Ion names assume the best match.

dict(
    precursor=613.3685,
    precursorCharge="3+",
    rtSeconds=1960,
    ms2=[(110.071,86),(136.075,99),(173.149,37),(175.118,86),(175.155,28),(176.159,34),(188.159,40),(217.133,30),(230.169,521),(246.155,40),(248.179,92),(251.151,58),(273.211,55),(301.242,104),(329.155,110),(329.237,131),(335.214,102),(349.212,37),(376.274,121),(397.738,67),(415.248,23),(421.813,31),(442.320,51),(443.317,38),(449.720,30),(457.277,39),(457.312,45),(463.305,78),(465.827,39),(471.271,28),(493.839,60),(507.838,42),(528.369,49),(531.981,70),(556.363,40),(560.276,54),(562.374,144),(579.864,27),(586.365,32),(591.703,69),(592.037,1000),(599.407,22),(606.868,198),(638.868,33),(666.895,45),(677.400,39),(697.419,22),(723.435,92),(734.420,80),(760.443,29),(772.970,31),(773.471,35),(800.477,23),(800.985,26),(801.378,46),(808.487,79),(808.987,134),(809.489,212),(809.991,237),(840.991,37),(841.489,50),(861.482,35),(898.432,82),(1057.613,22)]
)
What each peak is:
cleaved tag: 230.17
a1: 301.24
b1: 329.24
y1: 376.27
b2: 442.32
b4^2: 457.31
y2: 463.31
b5^2: 507.84
a3: 528.37
b3: 556.36
y3: 562.37
p-64^3: 592.04
b7^2: 638.87
y4: 677.40
y6-64: 861.48
Peptide: [+229.1629]-VLNK[+229.1629]TM[+15.9949]DVSK[+229.1629], high, 99%
Monoisotopic mass: 1837.0952 Da
Mass error: -6.2 ppm
Backbone bonds with an ion: 9 of 9
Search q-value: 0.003
Protein: Proteasome subunit alpha type-4 (Psma4, Q9R1P0)
Location: 196-205
Residues whose order the peaks leave open: none

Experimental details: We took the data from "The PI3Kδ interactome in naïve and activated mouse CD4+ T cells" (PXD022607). Sample source (organism): Mus musculus. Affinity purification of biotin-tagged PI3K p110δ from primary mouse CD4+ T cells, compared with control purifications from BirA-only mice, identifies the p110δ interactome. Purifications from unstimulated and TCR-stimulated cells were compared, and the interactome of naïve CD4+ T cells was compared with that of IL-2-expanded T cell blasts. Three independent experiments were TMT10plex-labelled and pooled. Digest: trypsin. Recorded with HCD fragmentation (instrument: Q Exactive Plus).